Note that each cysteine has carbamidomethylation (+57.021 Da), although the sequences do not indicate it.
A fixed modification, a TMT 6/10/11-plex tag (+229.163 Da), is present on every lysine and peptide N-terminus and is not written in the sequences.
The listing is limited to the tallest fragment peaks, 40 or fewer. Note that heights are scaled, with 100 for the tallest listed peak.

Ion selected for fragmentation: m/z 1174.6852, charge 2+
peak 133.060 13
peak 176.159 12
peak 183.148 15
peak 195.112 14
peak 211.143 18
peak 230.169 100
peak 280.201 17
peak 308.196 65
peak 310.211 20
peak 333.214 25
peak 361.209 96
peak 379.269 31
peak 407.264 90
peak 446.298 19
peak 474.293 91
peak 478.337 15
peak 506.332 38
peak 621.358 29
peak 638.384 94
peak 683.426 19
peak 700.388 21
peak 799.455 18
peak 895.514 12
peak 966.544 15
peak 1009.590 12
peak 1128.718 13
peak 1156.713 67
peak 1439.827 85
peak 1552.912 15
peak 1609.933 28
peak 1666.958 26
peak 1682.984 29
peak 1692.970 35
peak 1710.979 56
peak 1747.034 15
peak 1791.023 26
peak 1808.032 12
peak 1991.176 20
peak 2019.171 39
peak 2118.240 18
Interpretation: MLPEVKPADLGTPPIVVN
Estimated confidence: secure, 99%
Intensity explained: 83% | Cleavages seen: 12 of 17 | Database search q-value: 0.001 | Species: Nematostella vectensis | Neutral mass: 2347.356 Da
Identified fragments: 133.060 [y(1)], 183.148 [LP-28 internal], 195.112 [PP internal], 211.143 [LP internal], 230.169 [tag ion], 308.196 [PPI internal], 310.211 [PIV internal], 333.214 [a(1)], 361.209 [b(1)], 407.264 [PPIV internal], 446.298 [a(2)], 474.293 [b(2)], 506.332 [PPIVV internal], 621.358 [y(6)-17], 638.384 [y(6)], 683.426 [PEVK internal], 700.388 [b(4)], 799.455 [b(5)], 895.514 [b(13)-18(2+)], 1009.590 [b(15)(2+)], 1128.718 [a(6)], 1156.713 [b(6)], 1439.827 [b(9)], 1552.912 [b(10)], 1609.933 [b(11)], 1682.984 [a(12)], 1692.970 [b(12)-18], 1710.979 [b(12)], 1808.032 [b(13)]

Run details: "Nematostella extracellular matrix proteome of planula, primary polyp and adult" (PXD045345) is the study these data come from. Organism(s): Nematostella vectensis. Sample conditions: material: decellularized mesoglea (extracellular matrix). Proteolytic enzyme: trypsin. Mass spectrometer: Q Exactive.